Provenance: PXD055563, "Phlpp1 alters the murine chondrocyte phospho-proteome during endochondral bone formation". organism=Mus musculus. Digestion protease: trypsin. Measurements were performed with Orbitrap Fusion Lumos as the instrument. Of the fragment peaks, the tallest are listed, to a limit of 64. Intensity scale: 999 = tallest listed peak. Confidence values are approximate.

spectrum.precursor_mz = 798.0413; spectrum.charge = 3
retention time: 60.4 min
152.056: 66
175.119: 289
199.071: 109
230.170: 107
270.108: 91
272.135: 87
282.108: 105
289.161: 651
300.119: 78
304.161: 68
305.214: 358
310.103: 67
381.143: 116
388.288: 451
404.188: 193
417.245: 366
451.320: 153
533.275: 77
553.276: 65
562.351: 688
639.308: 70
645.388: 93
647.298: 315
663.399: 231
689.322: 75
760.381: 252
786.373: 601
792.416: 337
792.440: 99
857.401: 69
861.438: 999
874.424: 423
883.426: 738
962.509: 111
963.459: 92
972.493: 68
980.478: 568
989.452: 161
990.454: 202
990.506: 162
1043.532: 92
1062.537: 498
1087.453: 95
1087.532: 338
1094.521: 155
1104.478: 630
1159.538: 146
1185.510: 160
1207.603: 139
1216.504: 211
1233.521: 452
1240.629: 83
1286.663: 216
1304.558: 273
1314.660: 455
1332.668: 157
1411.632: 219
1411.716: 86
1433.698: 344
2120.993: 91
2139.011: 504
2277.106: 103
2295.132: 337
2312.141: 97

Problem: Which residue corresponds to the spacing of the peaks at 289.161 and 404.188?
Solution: That is a gap of 115.027, so it matches aspartate (D) (residue mass 115.027).

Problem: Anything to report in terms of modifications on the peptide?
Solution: Yes. Modification(s): a TMTpro tag on the N-terminus and phosphorylation on S5.

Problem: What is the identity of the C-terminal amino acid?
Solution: That is arginine (R).

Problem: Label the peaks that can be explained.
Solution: 175.119 is y1 +R | 289.161 is y2 +N | 404.188 is y3 +D | 689.322 is y6 +GID | 786.373 is y7 +P | 883.426 is y8 +P | 980.478 is y9 +P | 1094.521 is y10 +N | 1207.603 is y11 +L | 1433.698 is y13 +PE | 792.416 is b4 | 1185.510 is b7 +S(ph)PE | 272.135 is y2-NH3 | 963.459 is y9-NH3 | 861.438 is b5-H3PO4 | 1087.532 is b7-H3PO4 | 1314.660 is b9-H3PO4 | 1411.716 is b10-H3PO4 | 305.214 is intact tag

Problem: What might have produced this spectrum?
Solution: (tmtpro)-SREDS(ph)PELNPPPGIDDNR
Confidence in the match: confident, 99%

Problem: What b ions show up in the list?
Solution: b4 and b7.

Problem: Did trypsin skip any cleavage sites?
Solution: The peptide has 1, after R2.

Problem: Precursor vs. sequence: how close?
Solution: m/z (calc) = 798.0416; error = -0.3 ppm.

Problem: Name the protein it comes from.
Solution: Histone-lysine N-methyltransferase 2A (Kmt2a, P55200), residues 1856 to 1873.